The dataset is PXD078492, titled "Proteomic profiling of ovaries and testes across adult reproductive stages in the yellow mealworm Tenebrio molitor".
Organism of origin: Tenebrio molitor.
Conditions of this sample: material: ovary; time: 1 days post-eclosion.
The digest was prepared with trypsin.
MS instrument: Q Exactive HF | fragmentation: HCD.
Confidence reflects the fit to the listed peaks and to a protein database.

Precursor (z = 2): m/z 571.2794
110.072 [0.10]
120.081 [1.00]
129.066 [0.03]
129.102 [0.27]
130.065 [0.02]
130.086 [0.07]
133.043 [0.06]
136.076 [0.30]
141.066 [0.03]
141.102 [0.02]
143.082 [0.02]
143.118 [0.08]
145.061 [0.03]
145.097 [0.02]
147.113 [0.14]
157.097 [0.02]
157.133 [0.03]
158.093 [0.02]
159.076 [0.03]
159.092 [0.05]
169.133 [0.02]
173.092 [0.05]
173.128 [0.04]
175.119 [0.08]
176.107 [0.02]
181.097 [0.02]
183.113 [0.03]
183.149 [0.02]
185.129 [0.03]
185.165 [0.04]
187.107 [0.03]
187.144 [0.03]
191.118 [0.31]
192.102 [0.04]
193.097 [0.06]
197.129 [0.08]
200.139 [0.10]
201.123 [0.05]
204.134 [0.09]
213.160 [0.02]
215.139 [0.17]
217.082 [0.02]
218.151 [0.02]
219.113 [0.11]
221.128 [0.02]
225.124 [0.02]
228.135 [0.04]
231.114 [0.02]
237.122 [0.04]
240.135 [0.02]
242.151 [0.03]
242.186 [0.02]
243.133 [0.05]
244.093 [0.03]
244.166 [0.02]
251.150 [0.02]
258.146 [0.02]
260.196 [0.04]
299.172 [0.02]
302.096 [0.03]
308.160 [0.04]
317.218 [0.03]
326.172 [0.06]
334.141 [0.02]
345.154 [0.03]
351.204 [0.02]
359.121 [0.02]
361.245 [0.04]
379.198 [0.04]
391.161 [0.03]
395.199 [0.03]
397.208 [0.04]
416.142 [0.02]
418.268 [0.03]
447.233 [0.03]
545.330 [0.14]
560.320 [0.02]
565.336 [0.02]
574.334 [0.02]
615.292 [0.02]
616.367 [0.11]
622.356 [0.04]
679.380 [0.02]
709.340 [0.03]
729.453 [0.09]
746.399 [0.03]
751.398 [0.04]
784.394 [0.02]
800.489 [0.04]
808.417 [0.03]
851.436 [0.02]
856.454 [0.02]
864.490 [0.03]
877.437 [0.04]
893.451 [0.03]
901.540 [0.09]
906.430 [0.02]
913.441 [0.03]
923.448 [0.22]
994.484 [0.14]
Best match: YTMWLHYK 90%
Calculated mass: 1140.5426 Da; Mass error: +1.4 ppm; Backbone bonds with an ion: 5 of 7; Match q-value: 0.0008; Source protein: C1 family cathepsin L11 (GEV33_011899, A0A0B5IZ56); Location: 152-159; Protein's organism: Tenebrio molitor; Measured neutral mass: 1140.544 Da; Order not shown by the fragments: Y1-T2, H6-Y7
Annotation: Y immonium 136.076, y1-H2O 129.102, y1 147.113, H immonium 110.072, y1-NH3 130.086, W immonium 159.092, a2 237.122, y6 877.437, y3 447.233, y5 746.399, y4 560.320